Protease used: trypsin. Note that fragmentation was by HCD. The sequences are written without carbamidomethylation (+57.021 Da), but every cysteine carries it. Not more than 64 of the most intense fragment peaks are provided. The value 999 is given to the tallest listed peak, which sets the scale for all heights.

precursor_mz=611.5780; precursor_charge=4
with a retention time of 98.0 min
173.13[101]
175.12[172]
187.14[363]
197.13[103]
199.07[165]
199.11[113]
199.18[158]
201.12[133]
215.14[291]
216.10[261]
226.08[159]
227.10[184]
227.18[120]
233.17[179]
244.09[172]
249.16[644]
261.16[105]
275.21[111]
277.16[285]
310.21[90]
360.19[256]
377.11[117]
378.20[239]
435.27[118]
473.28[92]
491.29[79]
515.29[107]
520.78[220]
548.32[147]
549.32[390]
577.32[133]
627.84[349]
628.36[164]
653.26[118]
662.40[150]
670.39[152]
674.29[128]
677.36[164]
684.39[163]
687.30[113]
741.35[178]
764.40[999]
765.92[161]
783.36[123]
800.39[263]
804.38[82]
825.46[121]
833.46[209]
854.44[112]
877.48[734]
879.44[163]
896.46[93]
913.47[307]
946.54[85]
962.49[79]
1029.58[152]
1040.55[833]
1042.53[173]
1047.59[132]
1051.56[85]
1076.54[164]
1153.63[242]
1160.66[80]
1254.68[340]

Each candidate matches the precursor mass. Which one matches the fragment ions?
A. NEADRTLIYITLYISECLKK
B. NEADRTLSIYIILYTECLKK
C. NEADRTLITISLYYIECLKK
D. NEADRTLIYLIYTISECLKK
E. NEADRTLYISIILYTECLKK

Answer: A (NEADRTLIYITLYISECLKK). Matched b and y ion counts: 18 for A, 7 for B, 8 for C, 14 for D and 9 for E.

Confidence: confident, 99%
Fragment assignments:
173.13	int(IS-CO)
187.14	int(TL-CO)
197.13	int(TL-H2O)
199.18	int(LI-CO)
201.12	int(IS)
215.14	int(TL)
216.10	a2
226.08	b2-H2O
227.18	int(LI)
244.09	b2
249.16	int(IY-CO)
275.21	y2
277.16	int(IY)
360.19	int(YIT-H2O)
377.11	int(SEC)
378.20	int(YIT)
491.29	int(TLIY)
520.78	y8++
548.32	y4
577.32	y9++
627.84	y10++
677.36	y5
684.39	y11++
687.30	b6
764.40	y6
765.92	y12++
783.36	b7-NH3
800.39	b7
877.48	y7
896.46	b8-NH3
913.47	b8
1040.55	y8
1076.54	b9
1153.63	y9
1254.68	y10